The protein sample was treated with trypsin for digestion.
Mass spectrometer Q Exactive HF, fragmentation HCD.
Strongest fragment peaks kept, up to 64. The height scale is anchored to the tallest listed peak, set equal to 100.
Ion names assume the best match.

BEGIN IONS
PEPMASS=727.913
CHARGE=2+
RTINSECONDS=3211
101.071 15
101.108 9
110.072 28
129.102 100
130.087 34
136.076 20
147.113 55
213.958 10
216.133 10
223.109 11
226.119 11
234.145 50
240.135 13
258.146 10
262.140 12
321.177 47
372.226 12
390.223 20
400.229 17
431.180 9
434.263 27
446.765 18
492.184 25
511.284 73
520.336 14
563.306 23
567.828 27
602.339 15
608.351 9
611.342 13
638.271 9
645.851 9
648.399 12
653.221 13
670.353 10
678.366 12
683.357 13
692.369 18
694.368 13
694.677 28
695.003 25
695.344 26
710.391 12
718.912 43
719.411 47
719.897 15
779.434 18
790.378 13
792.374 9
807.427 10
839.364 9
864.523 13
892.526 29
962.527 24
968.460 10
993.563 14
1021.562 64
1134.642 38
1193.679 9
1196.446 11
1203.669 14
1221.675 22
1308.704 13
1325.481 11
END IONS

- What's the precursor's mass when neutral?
  Multiplying (m/z − 1.00728) by 2 gives a neutral mass of 1453.811 Da.

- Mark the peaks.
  [(147.113, "y1"), (234.145, "y2"), (321.177, "y3"), (434.263, "y4"), (563.306, "y5"), (807.427, "y7"), (520.336, "b4"), (648.399, "b5"), (779.434, "b6"), (390.223, "b6++"), (892.526, "b7"), (446.765, "b7++"), (1021.562, "b8"), (511.284, "b8++"), (1134.642, "b9"), (567.828, "b9++"), (1221.675, "b10"), (611.342, "b10++"), (1308.704, "b11"), (129.102, "y1-H2O"), (130.087, "y1-NH3"), (216.133, "y2-H2O"), (1203.669, "b10-H2O"), (602.339, "b10-H2O++"), (645.851, "b11-H2O++"), (864.523, "a7"), (993.563, "a8"), (1193.679, "a10"), (718.912, "prec-H2O++"), (101.071, "Imm-Q"), (101.108, "Imm-K"), (110.072, "Imm-H"), (719.411, "prec-H2O++ iso1")]

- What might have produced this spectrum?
  LRLHQMIELSSK
Certainty: secure

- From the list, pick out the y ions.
  y1, y2, y3, y4, y5 and y7.

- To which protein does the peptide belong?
  Heat shock 70 kDa protein 12A (Hspa12a, Q8K0U4), residues 249 to 260.

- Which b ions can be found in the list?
  b4, b5, b6, b7, b8, b9, b10 and b11.

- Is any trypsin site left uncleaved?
  1; cleavage was missed after R2.